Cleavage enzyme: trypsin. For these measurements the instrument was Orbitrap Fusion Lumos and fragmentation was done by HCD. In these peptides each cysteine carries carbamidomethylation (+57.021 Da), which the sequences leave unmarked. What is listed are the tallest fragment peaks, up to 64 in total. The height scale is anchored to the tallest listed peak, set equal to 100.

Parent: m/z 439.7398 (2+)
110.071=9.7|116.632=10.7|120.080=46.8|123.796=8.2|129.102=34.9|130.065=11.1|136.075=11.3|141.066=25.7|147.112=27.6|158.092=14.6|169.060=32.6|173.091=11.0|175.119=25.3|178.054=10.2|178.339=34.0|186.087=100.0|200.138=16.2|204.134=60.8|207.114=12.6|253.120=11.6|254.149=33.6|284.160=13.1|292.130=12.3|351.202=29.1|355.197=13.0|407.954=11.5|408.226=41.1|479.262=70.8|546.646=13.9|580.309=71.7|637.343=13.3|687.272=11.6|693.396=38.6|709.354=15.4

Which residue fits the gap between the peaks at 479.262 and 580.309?
For a gap of 101.047, the match is threonine (T), with residue mass 101.048.

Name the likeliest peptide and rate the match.
ANLTAGFGK
Confidence: 0.99

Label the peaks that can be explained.
120.080 (imm(F)); 129.102 (y1-H2O); 147.112 (y1); 158.092 (a2); 169.060 (b2-NH3); 173.091 (int TA); 186.087 (b2); 204.134 (y2); 351.202 (y3); 408.226 (y4); 479.262 (y5); 580.309 (y6); 693.396 (y7)